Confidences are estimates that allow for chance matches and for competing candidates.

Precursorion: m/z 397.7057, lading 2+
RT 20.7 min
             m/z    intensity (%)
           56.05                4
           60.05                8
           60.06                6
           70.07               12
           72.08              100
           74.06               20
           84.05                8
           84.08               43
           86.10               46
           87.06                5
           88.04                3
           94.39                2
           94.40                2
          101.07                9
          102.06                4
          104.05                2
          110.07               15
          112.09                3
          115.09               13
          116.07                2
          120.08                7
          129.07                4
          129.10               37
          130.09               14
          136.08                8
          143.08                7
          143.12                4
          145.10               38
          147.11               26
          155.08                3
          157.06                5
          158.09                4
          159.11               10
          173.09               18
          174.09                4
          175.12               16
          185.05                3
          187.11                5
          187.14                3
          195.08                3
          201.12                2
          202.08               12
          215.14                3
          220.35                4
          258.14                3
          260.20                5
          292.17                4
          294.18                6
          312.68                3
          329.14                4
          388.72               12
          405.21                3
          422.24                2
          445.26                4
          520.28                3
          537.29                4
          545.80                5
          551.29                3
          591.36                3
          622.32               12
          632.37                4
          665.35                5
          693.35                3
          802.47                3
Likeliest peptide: TAAEQFK
Chance of being right: 99%
Modifications: none; Share of listed intensity explained: 41%; Backbone bonds with an ion: 6 of 6; Precursor neutral mass: 793.397 Da
Annotation: 147.11 -> y1, 294.18 -> y2, 422.24 -> y3, 551.29 -> y4, 622.32 -> y5, 693.35 -> y6, 173.09 -> b2, 129.10 -> y1-H2O, 130.09 -> y1-NH3, 405.21 -> y3-NH3, 155.08 -> b2-H2O, 74.06 -> a1, 145.10 -> a2, 329.14 -> int. AEQ, 84.05 -> immonium E-H2O, 84.08 -> immonium K-NH3, 101.07 -> immonium Q, 102.06 -> immonium E, 120.08 -> immonium F

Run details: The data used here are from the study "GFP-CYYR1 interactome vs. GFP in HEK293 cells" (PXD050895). Organism of origin: Homo sapiens. Sample details: strain: HEK293; material: cell lysate; extract: GFP-Trap affinity pull-down. Proteolysis: trypsin. The spectra come from Q Exactive HF-X, and fragmentation was by HCD.